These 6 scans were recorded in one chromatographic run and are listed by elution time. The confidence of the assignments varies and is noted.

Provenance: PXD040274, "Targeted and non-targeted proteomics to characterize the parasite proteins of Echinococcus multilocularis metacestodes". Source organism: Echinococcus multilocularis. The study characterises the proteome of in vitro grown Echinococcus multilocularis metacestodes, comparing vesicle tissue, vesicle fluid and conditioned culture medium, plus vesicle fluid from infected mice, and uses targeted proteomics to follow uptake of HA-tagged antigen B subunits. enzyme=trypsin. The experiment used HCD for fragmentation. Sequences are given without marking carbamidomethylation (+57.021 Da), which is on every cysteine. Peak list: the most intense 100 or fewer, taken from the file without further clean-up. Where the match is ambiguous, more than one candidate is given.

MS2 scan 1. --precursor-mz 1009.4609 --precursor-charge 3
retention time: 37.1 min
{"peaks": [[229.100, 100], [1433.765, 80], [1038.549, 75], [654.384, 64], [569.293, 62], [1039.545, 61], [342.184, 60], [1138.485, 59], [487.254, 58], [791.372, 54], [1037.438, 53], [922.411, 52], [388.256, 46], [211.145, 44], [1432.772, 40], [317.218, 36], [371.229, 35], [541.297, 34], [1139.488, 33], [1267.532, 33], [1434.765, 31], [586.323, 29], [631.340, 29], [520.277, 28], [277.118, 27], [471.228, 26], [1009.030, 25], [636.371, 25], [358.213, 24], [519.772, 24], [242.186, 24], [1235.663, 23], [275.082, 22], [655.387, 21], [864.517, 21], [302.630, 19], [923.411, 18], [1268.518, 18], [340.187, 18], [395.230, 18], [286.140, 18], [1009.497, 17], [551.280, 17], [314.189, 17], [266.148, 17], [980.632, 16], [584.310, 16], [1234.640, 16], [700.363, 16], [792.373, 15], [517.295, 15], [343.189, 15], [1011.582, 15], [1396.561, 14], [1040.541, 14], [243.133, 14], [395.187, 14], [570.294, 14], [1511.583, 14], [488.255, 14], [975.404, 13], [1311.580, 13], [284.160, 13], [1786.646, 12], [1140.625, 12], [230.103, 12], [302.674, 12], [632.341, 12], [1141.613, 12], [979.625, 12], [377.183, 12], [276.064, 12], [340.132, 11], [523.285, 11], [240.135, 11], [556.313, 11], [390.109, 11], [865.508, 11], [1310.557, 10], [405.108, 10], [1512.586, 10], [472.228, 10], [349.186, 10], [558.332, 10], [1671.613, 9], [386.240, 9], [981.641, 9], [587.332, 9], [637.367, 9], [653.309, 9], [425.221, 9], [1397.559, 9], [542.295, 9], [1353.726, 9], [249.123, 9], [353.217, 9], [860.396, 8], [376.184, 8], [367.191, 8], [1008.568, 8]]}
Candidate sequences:
1) IKEPSVPLFEVNCDEETDMCNEAGIK at M+2 (prob. 0.90)
2) IKEPSVPLFEVN[Deamidated]CDEETDMCNEAGIK at M+1 (prob. 0.05)
The 1 Da shift has two readings: isotope or deamidation.
Modifications: only the fixed ones; Molecular formula: C127H202N32O47S3; Calculated mass: 3023.3562 Da; Intensity explained: 43%
Marked peaks (top candidate): 317.218 = y3 | 388.256 = y4 | 517.295 = y5 | 631.340 = y6 | 791.372 = y7 | 922.411 = y8 | 1037.438 = y9 | 1138.485 = y10 | 1267.532 = y11 | 1396.561 = y12 | 1511.583 = y13 | 1671.613 = y14 | 242.186 = b2 | 371.229 = b3 | 654.384 = b6 | 864.517 = b8 | 1011.582 = b9 | 1140.625 = b10 | 1353.726 = b12 | 353.217 = b3-H2O | 636.371 = b6-H2O | 1310.557 = b22-NH3^2 | 266.148 = internal-PSV-H2O | 284.160 = internal-PSV | 358.213 = internal-PLF | 376.184 = internal-FEV | 390.109 = internal-NCD | 405.108 = internal-CDE | 487.254 = internal-PLFE | 586.323 = internal-PLFEV | 700.363 = internal-PLFEVN | 488.255 = internal-PLFE iso1 | 587.332 = internal-PLFEV iso1 | 632.341 = y6 iso1 | 655.387 = b6 iso1 | 792.373 = y7 iso1 | 923.411 = y8 iso1 | 1139.488 = y10 iso1 | 1397.559 = y12 iso1 | 1512.586 = y13 iso1

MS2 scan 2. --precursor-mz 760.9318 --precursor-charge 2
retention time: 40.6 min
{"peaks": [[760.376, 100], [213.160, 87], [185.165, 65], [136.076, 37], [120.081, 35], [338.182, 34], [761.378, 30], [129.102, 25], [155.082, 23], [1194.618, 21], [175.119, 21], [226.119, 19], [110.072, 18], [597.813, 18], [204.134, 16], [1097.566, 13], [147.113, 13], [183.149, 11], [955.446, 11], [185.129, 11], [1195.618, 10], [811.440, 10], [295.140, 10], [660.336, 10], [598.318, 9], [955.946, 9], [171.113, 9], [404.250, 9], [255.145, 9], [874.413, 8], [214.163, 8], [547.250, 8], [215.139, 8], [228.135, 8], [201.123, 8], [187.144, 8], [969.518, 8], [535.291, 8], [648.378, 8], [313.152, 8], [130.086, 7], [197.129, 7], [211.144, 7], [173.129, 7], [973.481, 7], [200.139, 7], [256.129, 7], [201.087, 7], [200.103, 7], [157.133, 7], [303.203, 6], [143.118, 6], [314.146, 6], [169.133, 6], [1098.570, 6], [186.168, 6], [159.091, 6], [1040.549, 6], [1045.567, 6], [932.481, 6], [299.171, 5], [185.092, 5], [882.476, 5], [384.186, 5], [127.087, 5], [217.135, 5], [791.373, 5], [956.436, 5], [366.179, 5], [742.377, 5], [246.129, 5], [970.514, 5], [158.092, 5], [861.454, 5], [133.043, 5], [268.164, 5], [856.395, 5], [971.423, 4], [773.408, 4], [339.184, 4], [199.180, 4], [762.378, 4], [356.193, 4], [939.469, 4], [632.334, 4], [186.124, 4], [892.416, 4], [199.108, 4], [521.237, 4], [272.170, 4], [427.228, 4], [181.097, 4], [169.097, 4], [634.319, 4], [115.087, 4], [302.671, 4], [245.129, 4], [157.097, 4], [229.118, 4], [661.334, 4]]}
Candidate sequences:
1) VLIPGASAYLMTVGK at M+1 (prob. 0.99)
Modifications: none; Molecular formula: C70H118N16O19S; Calculated mass: 1518.8480 Da; Intensity explained: 41%
Marked peaks: 147.113 = y1 | 204.134 = y2 | 303.203 = y3 | 404.250 = y4 | 535.291 = y5 | 648.378 = y6 | 811.440 = y7 | 882.476 = y8 | 1040.549 = y10 | 1097.566 = y11 | 1194.618 = y12 | 597.813 = y12^2 | 213.160 = b2 | 129.102 = y1-H2O | 130.086 = y1-NH3 | 186.124 = y2-H2O | 185.165 = a2 | 226.119 = internal-PGA | 268.164 = internal-IPG | 313.152 = internal-PGAS | 384.186 = internal-PGASA | 547.250 = internal-PGASAY | 136.076 = immonium Y | 186.168 = a2 iso1 | 214.163 = b2 iso1 | 598.318 = y12^2 iso1 | 1098.570 = y11 iso1 | 1195.618 = y12 iso1

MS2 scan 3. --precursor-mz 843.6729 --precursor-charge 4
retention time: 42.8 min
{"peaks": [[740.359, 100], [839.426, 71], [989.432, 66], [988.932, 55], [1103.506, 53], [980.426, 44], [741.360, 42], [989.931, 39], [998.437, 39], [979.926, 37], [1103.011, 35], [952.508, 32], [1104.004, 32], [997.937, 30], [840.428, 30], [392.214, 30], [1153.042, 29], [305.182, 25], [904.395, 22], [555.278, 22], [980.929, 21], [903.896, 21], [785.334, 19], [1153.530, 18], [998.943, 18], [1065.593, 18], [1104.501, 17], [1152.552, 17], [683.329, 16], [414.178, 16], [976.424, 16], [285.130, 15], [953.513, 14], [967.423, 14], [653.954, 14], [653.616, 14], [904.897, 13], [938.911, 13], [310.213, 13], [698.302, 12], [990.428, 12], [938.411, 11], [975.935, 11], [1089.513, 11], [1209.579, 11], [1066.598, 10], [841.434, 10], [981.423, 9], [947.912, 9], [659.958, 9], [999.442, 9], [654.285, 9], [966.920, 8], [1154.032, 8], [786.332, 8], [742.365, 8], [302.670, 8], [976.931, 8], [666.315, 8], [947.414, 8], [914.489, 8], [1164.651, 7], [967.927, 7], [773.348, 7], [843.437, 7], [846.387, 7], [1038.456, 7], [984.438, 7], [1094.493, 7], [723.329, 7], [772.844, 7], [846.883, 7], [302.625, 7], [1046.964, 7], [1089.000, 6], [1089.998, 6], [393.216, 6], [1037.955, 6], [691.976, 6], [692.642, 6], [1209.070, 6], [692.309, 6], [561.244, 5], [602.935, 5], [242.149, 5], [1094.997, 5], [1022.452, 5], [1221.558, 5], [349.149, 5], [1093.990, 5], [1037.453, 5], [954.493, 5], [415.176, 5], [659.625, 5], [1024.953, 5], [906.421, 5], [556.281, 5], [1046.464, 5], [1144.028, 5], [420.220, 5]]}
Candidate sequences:
1) FHEFHSPPLEHADFDSTPIVLLVGQYSTGK at M+3 (prob. 0.99)
Modifications: none; Molecular formula: C156H226N38O46; Calculated mass: 3367.6513 Da; Intensity explained: 75%
Marked peaks: 305.182 = y3 | 392.214 = y4 | 555.278 = y5 | 683.329 = y6 | 740.359 = y7 | 839.426 = y8 | 420.220 = y8^2 | 952.508 = y9 | 1065.593 = y10 | 1164.651 = y11 | 285.130 = b2 | 414.178 = b3 | 561.244 = b4 | 698.302 = b5 | 785.334 = b6 | 1221.558 = b10 | 772.844 = b13^2 | 846.387 = b14^2 | 903.896 = b15^2 | 602.935 = b15^3 | 947.414 = b16^2 | 997.937 = b17^2 | 1046.464 = b18^2 | 1103.011 = b19^2 | 1152.552 = b20^2 | 1209.070 = b21^2 | 666.315 = y6-NH3 | 723.329 = y7-NH3 | 938.411 = b16-H2O^2 | 988.932 = b17-H2O^2 | 1037.453 = b18-H2O^2 | 1093.990 = b19-H2O^2 | 310.213 = internal-PIV | 349.149 = internal-GQY | 393.216 = y4 iso1 | 556.281 = y5 iso1 | 741.360 = y7 iso1 | 742.365 = y7 iso2 | 773.348 = b13^2 iso1 | 786.332 = b6 iso1 | 840.428 = y8 iso1 | 841.434 = y8 iso2 | 846.883 = b14^2 iso1 | 904.395 = b15^2 iso1 | 904.897 = b15^2 iso2 | 938.911 = b16-H2O^2 iso1 | 947.912 = b16^2 iso1 | 953.513 = y9 iso1 | 989.432 = b17-H2O^2 iso1 | 989.931 = b17-H2O^2 iso2 | 990.428 = b17-H2O^2 iso3 | 998.437 = b17^2 iso1 | 998.943 = b17^2 iso2 | 999.442 = b17^2 iso3 | 1037.955 = b18-H2O^2 iso1 | 1038.456 = b18-H2O^2 iso2 | 1046.964 = b18^2 iso1 | 1066.598 = y10 iso1 | 1094.493 = b19-H2O^2 iso1 | 1094.997 = b19-H2O^2 iso2 | 1103.506 = b19^2 iso1 | 1104.004 = b19^2 iso2 | 1104.501 = b19^2 iso3 | 1209.579 = b21^2 iso1

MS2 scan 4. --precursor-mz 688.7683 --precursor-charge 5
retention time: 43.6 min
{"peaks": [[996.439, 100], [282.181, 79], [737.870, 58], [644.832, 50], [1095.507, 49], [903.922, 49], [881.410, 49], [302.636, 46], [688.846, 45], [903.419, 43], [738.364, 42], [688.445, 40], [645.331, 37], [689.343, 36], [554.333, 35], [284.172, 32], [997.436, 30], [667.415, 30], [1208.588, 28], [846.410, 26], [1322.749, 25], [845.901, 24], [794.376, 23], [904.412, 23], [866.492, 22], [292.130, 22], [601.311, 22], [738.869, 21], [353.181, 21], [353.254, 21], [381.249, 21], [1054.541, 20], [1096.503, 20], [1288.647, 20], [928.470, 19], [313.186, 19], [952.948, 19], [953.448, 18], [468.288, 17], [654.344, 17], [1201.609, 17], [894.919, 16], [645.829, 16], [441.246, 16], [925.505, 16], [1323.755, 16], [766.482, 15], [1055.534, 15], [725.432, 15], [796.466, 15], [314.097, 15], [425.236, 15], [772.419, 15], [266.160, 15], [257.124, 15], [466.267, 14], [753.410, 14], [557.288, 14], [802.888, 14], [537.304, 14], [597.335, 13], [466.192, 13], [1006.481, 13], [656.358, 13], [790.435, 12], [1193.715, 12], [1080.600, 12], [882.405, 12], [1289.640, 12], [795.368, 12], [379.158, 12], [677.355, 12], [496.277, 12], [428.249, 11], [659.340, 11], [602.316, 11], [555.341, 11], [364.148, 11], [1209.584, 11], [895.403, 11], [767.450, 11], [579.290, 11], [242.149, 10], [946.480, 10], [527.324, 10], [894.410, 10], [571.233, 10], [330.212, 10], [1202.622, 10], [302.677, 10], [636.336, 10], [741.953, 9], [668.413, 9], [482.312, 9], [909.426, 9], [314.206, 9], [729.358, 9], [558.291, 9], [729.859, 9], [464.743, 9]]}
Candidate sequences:
1) ALQQLLVEGKIEPIVDSEWSFEEAKEALHK at M+3 (prob. 0.99)
Modifications: none; Molecular formula: C156H246N38O49; Calculated mass: 3435.7926 Da; Intensity explained: 41%
Marked peaks: 284.172 = y2 | 468.288 = y4 | 597.335 = y5 | 725.432 = y6 | 796.466 = y7 | 266.160 = y7^3 | 925.505 = y8 | 1054.541 = y9 | 1201.609 = y10 | 601.311 = y10^2 | 1288.647 = y11 | 644.832 = y11^2 | 737.870 = y12^2 | 845.901 = y14^2 | 903.419 = y15^2 | 952.948 = y16^2 | 313.186 = b3 | 441.246 = b4 | 554.333 = b5 | 667.415 = b6 | 766.482 = b7 | 1193.715 = b11 | 1322.749 = b12 | 729.358 = y12-NH3^2 | 894.410 = y15-H2O^2 | 894.919 = y15-NH3^2 | 537.304 = b5-NH3 | 364.148 = internal-SFE | 425.236 = internal-PIVD | 428.249 = internal-EGKI | 555.341 = b5 iso1 | 645.331 = y11^2 iso1 | 645.829 = y11^2 iso2 | 668.413 = b6 iso1 | 729.859 = y12-NH3^2 iso1 | 846.410 = y14^2 iso1 | 903.922 = y15^2 iso1 | 953.448 = y16^2 iso1 | 1202.622 = y10 iso1 | 1289.640 = y11 iso1 | 1323.755 = b12 iso1

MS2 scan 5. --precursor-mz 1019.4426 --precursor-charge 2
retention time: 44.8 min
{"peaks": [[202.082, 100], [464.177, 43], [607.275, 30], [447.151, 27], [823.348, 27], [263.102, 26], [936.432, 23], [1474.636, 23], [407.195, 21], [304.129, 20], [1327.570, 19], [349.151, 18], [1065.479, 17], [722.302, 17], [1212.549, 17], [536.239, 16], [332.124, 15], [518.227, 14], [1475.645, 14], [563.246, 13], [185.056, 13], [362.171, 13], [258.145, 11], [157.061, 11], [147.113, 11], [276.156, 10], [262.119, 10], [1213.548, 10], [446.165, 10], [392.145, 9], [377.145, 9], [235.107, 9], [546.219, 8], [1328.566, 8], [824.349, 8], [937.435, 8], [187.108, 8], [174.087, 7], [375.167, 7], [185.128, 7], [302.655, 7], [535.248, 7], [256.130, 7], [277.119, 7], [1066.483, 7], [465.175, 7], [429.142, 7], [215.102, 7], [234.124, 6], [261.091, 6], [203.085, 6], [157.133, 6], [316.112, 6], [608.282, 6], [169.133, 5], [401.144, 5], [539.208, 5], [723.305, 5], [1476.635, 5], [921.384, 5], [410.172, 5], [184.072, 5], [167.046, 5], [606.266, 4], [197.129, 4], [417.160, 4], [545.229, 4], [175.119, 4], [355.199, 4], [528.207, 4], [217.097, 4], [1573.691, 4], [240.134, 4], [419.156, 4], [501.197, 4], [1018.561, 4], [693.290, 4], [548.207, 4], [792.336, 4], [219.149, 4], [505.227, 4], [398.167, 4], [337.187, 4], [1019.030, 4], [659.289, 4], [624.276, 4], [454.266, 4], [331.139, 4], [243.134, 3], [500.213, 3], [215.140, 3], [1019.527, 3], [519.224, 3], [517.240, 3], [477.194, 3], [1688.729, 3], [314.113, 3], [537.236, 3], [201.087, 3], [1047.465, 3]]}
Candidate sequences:
1) SNFDVFDFELTDAEMEK at M+1 (prob. 0.99)
Modifications: none; Molecular formula: C90H129N19O33S; Calculated mass: 2035.8721 Da; Intensity explained: 78%
Marked peaks: 147.113 = y1 | 276.156 = y2 | 407.195 = y3 | 536.239 = y4 | 607.275 = y5 | 722.302 = y6 | 823.348 = y7 | 936.432 = y8 | 1065.479 = y9 | 1212.549 = y10 | 1327.570 = y11 | 1474.636 = y12 | 1688.729 = y14 | 202.082 = b2 | 349.151 = b3 | 464.177 = b4 | 563.246 = b5 | 258.145 = y2-H2O | 518.227 = y4-H2O | 1047.465 = y9-H2O | 184.072 = b2-H2O | 185.056 = b2-NH3 | 331.139 = b3-H2O | 332.124 = b3-NH3 | 446.165 = b4-H2O | 447.151 = b4-NH3 | 546.219 = b5-NH3 | 693.290 = b6-NH3 | 174.087 = a2 | 535.248 = a5 | 187.108 = internal-DV-CO | 197.129 = internal-LT-H2O | 201.087 = internal-AE | 215.102 = internal-DV | 215.140 = internal-LT | 234.124 = internal-NF-CO | 235.107 = internal-FD-CO | 243.134 = internal-EL | 261.091 = internal-EM | 262.119 = internal-NF | 263.102 = internal-FD | 277.119 = internal-FE | 316.112 = internal-DAE | 362.171 = internal-FDV | 377.145 = internal-NFD | 392.145 = internal-DFE | 410.172 = internal-FDF | 417.160 = internal-TDAE | 477.194 = internal-DVFD | 505.227 = internal-DFEL | 203.085 = b2 iso1 | 608.282 = y5 iso1 | 723.305 = y6 iso1 | 824.349 = y7 iso1 | 937.435 = y8 iso1 | 1066.483 = y9 iso1 | 1213.548 = y10 iso1 | 1328.566 = y11 iso1 | 1475.645 = y12 iso1

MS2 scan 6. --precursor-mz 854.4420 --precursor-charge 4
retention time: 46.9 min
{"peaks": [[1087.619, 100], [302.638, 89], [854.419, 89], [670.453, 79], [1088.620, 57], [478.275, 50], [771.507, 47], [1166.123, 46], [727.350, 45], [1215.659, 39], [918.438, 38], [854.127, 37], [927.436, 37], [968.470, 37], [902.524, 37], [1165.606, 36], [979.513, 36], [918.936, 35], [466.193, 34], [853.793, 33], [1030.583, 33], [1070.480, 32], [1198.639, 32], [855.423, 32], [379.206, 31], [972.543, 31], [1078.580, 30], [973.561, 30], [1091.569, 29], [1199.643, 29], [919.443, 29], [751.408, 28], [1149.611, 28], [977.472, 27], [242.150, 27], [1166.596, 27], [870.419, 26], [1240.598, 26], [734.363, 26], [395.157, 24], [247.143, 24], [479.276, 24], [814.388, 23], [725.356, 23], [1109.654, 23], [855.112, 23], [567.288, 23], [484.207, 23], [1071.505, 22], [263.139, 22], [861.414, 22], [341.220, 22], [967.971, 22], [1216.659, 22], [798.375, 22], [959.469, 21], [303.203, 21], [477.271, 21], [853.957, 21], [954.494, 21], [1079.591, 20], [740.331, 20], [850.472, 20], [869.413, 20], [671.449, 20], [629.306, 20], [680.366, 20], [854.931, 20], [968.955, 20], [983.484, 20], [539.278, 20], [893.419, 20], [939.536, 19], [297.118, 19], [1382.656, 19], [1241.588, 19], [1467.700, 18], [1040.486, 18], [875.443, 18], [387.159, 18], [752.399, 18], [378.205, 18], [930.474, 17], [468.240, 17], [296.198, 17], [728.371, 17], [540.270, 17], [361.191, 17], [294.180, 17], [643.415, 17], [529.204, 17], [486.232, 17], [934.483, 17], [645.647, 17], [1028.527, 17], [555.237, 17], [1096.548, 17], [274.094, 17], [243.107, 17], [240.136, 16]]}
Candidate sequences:
1) QVDSAAELFQHLQSGQNVFVQGGAMTPTILVK at M+1 (prob. 0.80)
2) QVDSAAELFQHLQSGQN[Deamidated]VFVQGGAMTPTILVK (prob. 0.05)
The 1 Da shift has two readings: isotope or deamidation.
Marked peaks (top candidate): 670.453 = y6 | 771.507 = y7 | 902.524 = y8 | 973.561 = y9 | 1030.583 = y10 | 1087.619 = y11 | 1215.659 = y12 | 814.388 = b8 | 1467.700 = b13 | 734.363 = b13^2 | 870.419 = b16^2 | 927.436 = b17^2 | 478.275 = y9-H2O^2 | 1198.639 = y12-NH3 | 484.207 = b5-NH3 | 555.237 = b6-NH3 | 1071.505 = b10-H2O | 725.356 = b13-H2O^2 | 861.414 = b16-H2O^2 | 918.438 = b17-H2O^2 | 967.971 = b18-H2O^2 | 968.470 = b18-NH3^2 | 243.107 = internal-QGG | 379.206 = internal-QHL | 387.159 = internal-SGQN | 918.936 = b17-H2O^2 iso1 | 919.443 = b17-H2O^2 iso2 | 1088.620 = y11 iso1 | 1199.643 = y12-NH3 iso1 | 1216.659 = y12 iso1